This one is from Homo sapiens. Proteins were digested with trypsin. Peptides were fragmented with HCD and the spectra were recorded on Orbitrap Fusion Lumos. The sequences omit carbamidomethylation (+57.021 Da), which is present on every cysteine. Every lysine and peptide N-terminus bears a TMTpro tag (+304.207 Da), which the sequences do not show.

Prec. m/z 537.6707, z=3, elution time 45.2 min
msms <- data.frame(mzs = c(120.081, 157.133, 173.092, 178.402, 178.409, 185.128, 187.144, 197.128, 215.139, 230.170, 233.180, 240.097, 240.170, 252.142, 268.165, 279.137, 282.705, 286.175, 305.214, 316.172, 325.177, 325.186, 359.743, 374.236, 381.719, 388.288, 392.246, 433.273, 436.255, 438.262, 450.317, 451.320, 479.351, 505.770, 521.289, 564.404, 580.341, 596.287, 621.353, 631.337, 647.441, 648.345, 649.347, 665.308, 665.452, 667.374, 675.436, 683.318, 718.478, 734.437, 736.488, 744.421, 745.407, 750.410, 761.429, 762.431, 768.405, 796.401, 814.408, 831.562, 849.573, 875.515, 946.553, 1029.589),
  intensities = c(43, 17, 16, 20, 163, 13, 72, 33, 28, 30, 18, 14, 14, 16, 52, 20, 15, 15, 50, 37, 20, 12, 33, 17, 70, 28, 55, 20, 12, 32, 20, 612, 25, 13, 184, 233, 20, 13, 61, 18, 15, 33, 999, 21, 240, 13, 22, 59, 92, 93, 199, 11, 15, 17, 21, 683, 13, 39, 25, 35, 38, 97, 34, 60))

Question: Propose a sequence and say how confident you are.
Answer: SEQILATLK - 0.99

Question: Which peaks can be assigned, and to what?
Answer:
- int. LA-CO, 157.133
- int. AT, 173.092
- int. LA, 185.128
- int. TL-CO, 187.144
- int. TL-H2O, 197.128
- int. TL, 215.139
- int. LAT-H2O, 268.165
- y(2)++, 282.705
- int. LAT, 286.175
- tag ion, 305.214
- y(4)-H2O++, 359.743
- b(1), 392.246
- y(1), 451.320
- b(2), 521.289
- y(2), 564.404
- a(3), 621.353
- b(3)-H2O, 631.337
- y(3)-H2O, 647.441
- b(3), 649.347
- y(3), 665.452
- y(4)-H2O, 718.478
- a(4), 734.437
- y(4), 736.488
- b(4)-H2O, 744.421
- b(4)-NH3, 745.407
- b(4), 762.431
- y(5)-H2O, 831.562
- y(5), 849.573
- b(5), 875.515
- b(6), 946.553
- b(7)-H2O, 1029.589

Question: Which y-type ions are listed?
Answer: y1, y2, y3, y4 and y5.